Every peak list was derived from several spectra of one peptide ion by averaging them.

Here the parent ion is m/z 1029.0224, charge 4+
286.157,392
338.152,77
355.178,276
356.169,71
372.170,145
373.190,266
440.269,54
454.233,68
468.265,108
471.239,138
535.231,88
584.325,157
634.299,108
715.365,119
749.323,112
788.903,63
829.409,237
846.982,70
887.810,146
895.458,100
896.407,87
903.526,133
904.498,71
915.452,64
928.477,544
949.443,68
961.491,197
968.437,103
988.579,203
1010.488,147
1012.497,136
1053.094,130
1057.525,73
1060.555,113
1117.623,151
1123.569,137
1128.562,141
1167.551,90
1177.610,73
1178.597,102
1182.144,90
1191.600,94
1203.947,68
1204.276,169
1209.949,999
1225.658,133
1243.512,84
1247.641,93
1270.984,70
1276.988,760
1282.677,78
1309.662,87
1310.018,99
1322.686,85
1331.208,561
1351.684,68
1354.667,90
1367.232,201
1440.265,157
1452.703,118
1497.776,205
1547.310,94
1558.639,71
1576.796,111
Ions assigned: 846.982 y15++, 903.526 y16++ +I, 988.579 y18++ +GI, 1053.094 y19++ +E, 1117.623 y20++ +E, 1182.144 y21++ +E, 1225.658 y22++ +S, 1282.677 y23++ +N, 1331.208 y24++ +P, 887.810 y24+++, 1440.265 y26++ +FA, 1497.776 y27++ +D, 1547.310 y28++ +V, 1177.610 y33+++, 1209.949 y34+++ +P, 1247.641 y35+++ +L, 286.157 b2 +WV, 373.190 b3 +S, 1452.703 b14, 1322.686 y24-NH3++, 355.178 b3-H2O, 468.265 b4-H2O, 535.231 int(PGEGGH)
Rank 1: WVSLPGEGGHVDFAPNSEEEGIILEILRAEIGHVSAER (very likely, 90%)
Molecular formula: C182H282N50O59
Calculated mass: 4112.0603 Da
Backbone bonds with an ion: 16 of 37
Order not shown by the fragments: W1-V2, G6-H10, F13-A14, G21-I22, L24-R38

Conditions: Organism of origin: Escherichia coli. Fragmentation technique: HCD.